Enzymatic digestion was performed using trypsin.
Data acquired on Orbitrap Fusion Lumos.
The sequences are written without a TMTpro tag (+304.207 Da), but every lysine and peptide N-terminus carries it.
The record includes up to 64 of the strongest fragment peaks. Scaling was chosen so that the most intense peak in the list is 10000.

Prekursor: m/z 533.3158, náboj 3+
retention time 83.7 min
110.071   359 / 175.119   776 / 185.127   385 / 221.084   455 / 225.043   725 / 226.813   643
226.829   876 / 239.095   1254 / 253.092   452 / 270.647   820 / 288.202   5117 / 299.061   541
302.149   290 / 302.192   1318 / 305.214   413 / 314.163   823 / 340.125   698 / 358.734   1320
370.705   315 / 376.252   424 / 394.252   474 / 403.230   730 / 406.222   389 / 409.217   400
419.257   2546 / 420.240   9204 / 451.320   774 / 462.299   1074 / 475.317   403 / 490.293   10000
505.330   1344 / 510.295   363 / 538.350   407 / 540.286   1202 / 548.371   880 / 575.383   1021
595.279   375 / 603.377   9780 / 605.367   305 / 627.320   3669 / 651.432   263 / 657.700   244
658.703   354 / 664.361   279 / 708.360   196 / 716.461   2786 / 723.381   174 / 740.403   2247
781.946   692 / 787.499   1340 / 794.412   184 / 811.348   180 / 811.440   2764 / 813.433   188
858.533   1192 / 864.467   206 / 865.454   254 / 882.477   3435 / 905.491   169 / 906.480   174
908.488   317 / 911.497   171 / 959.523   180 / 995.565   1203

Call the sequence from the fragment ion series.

The 3+ precursor at m/z 533.3158 corresponds to a neutral mass of 1596.926 Da.

The y series goes from the C-terminus, and its starting value is water plus a proton (19.018):
y1 175.119: +156.101 = R
y2 288.202: +113.083 = L/I
y3 403.230: +115.028 = D
y4 540.286: +137.056 = H
y5 627.320: +87.034 = S
y6 740.403: +113.083 = L/I
y7 811.440: +71.037 = A
y8 882.477: +71.037 = A
y9 995.565: +113.088 = L/I
From the end of the y ladder to the whole peptide (MH+): 602.37 = an unread stretch

With a proton (1.007) as the starting point, the b ladder from the N-terminus reads:
b1 419.257: +418.250 = N with the terminal +304.21
b2 490.293: +71.036 = A
b3 603.377: +113.084 = L/I
b4 716.461: +113.084 = L/I
b5 787.499: +71.038 = A
b6 858.533: +71.034 = A

Record: peptide NALLAALSHDLR, matched; mass 1596.927 Da, calculated. Caveat: nothing in these steps tells L from I.

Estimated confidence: 99%
What each peak is: 110.071 H immonium, 175.119 y1, 185.127 internal AL, 253.092 internal HD, 270.647 y4++, 288.202 y2, 305.214 intact tag, 314.163 y5++, 340.125 internal SHD, 370.705 y6++, 403.230 y3, 406.222 y7++, 409.217 internal ALSH, 419.257 b1, 462.299 a2, 490.293 b2, 540.286 y4, 575.383 a3, 603.377 b3, 627.320 y5, 716.461 b4, 723.381 y6-NH3, 740.403 y6, 787.499 b5, 794.412 y7-NH3, 811.440 y7, 858.533 b6, 864.467 y8-H2O, 865.454 y8-NH3, 882.477 y8, 995.565 y9